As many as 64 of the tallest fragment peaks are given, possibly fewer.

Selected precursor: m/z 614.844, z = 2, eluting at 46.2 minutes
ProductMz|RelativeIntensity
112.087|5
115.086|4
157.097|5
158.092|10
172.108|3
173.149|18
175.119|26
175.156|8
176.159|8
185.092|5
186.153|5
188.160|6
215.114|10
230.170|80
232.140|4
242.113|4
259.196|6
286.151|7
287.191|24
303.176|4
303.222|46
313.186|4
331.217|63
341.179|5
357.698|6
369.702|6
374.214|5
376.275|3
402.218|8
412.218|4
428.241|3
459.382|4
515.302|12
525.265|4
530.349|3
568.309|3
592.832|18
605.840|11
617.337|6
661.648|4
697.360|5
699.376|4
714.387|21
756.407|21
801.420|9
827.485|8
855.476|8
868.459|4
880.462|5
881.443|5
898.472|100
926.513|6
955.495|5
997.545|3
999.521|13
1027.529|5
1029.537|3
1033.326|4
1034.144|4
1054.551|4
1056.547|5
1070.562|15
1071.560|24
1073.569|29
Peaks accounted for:
m/z 112.087: imm(R-NH3)
m/z 157.097: int GV
m/z 158.092: y1-NH3
m/z 175.119: y1
m/z 185.092: int PS
m/z 215.114: y2-NH3
m/z 230.170: whole tag
m/z 232.140: y2
m/z 242.113: int PSG
m/z 286.151: y3-NH3
m/z 303.176: y3
m/z 303.222: a1
m/z 331.217: b1
m/z 341.179: int PSGV
m/z 357.698: y8 2+
m/z 374.214: y4
m/z 412.218: int PSGVA
m/z 515.302: b3
m/z 525.265: int PSPSGV
m/z 605.840: precursor-H2O 2+
m/z 617.337: y7
m/z 697.360: y8-NH3
m/z 714.387: y8
m/z 756.407: b6
m/z 801.420: y9
m/z 827.485: a7
m/z 855.476: b7
m/z 880.462: y10-H2O
m/z 881.443: y10-NH3
m/z 898.472: y10
m/z 926.513: b8
m/z 997.545: b9
Peptide candidates: {"(+229.16)-TPSPSGVAAGR": 0.99}
Molecular formula: C49[13C]4H90N15[15N]O17
Monoisotopic mass: 1227.6774 Da
Intensity explained: 67%
Bonds covered: 9 of 10
Protein: Protein-lysine 6-oxidase (Lox, P28301)
Position in protein: 100-110
Residues whose order the peaks leave open: S5-G6

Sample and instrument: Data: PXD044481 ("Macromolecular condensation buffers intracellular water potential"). Species sampled: Mus musculus. Experimental condition: material: primary lung fibroblasts; tmt channels: control, hypoosmotic, hyperosmotic, low temperature, high temperature (duplicates) mixed in one run. Peptides were produced with trypsin as the protease. MS instrument: Q Exactive | fragmentation: HCD.